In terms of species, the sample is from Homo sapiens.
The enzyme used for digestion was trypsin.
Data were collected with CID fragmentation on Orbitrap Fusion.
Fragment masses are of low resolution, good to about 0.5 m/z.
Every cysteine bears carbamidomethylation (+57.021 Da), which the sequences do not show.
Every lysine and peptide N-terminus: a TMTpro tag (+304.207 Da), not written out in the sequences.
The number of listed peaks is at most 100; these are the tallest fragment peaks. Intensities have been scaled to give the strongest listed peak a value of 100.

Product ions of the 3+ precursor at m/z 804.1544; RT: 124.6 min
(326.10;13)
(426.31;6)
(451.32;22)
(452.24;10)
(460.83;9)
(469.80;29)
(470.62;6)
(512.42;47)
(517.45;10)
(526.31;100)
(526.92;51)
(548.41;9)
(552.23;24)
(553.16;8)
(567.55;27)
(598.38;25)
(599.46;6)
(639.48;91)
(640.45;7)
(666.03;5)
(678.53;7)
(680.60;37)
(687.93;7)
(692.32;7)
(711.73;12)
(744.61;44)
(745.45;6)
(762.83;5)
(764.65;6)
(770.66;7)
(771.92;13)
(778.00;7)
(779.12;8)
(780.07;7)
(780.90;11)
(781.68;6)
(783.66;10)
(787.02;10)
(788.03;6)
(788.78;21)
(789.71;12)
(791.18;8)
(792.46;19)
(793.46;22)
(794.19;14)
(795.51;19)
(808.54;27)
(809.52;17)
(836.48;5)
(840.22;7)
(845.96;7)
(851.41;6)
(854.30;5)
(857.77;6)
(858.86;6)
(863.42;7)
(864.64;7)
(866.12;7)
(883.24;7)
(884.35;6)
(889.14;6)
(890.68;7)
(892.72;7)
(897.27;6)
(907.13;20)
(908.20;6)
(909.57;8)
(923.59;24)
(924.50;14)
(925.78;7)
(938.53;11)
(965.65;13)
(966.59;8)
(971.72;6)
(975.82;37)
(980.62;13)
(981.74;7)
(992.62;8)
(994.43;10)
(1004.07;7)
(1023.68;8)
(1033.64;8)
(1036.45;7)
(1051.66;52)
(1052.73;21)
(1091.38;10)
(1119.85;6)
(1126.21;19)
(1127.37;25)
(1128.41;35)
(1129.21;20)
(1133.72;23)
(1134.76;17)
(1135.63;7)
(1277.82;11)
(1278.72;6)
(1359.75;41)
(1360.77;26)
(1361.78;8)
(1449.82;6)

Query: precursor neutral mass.
That works out to 2409.441 Da: (m/z − 1.00728) × 3.

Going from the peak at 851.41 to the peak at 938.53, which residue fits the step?
Gap: 87.12 | Match: serine (S) | Residue mass: 87.03

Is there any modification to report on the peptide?
None.

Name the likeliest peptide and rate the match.
KNSIPEPIDPLFK (0.99)

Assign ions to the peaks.
526.31 -> b4²⁺; 639.48 -> b6²⁺; 1051.66 -> b4; 744.61 -> b8²⁺; 1359.75 -> y9; 680.60 -> y9²⁺; 469.80 -> b3²⁺; 808.54 -> y4; 567.55 -> y7²⁺; 1360.77 -> y9 M+1; 598.38 -> y2; 923.59 -> y5; 1133.72 -> y7; 793.46 -> b9-NH3²⁺ or b9-H2O²⁺; 451.32 -> y1; 1052.73 -> b4 M+1; 907.13 -> b11²⁺; 809.52 -> y4 M+1; 1134.76 -> y7 M+1; 924.50 -> y5 M+1; 980.62 -> b12²⁺; 938.53 -> b3; 780.90 -> y11²⁺; 1277.82 -> b6; 1033.64 -> b4-H2O; 1023.68 -> a4; 687.93 -> b7²⁺; 426.31 -> b2²⁺; 599.46 -> y2 M+1; 851.41 -> b2; 1278.72 -> b6 M+1

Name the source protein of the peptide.
RANBP2-like and GRIP domain-containing protein 1 (RGPD1, P0DJD0), residues 610 to 622; the same sequence is also encoded elsewhere (other genes: 6).